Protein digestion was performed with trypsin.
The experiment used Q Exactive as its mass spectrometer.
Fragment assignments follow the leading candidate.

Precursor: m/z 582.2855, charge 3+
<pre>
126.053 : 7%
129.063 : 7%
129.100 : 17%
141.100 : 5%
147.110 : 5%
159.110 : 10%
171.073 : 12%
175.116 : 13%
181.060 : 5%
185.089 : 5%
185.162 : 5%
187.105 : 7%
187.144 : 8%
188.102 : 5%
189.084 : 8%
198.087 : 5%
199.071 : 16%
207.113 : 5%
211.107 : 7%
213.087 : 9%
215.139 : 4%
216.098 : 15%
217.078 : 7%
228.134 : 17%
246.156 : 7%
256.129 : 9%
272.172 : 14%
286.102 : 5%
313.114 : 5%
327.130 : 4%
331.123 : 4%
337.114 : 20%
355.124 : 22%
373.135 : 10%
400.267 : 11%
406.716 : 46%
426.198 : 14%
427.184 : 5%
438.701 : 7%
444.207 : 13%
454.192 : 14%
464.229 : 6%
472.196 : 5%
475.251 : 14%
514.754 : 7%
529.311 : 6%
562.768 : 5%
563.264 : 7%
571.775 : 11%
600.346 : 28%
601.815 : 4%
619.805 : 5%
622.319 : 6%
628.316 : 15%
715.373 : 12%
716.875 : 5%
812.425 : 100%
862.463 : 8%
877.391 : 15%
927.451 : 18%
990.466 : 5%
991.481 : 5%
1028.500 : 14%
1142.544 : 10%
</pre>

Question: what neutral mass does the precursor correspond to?
Take the m/z, subtract 1.00728, multiply what remains by 3, and you get 1743.835 Da.

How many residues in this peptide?
The peptide is 16 residues long.

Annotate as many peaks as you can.
ion	m/z
y1+	175.116
y2+	272.172
y3+	400.267
y4+	529.311
y5+	600.346
y6+	715.373
y7+	812.425
y7++	406.716
y8+	927.451
y8++	464.229
y9+	1028.500
y9++	514.754
y10+	1142.544
y10++	571.775
y11++	628.316
y10-H2O++	562.768
y10-NH3++	563.264
y11-NH3++	619.805
b2-H2O+	199.071
b3-H2O+	286.102
b4-H2O+	373.135
int. NT-CO	188.102
int. NT-H2O	198.087
int. DP	213.087
int. NT	216.098
int. LN	228.134
int. NTD-H2O	313.114
int. NTD	331.123
int. LNTD	444.207

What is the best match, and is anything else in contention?
#1 ESSSVLNTDPDAEKPR (prob. 0.99)

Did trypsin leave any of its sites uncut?
None.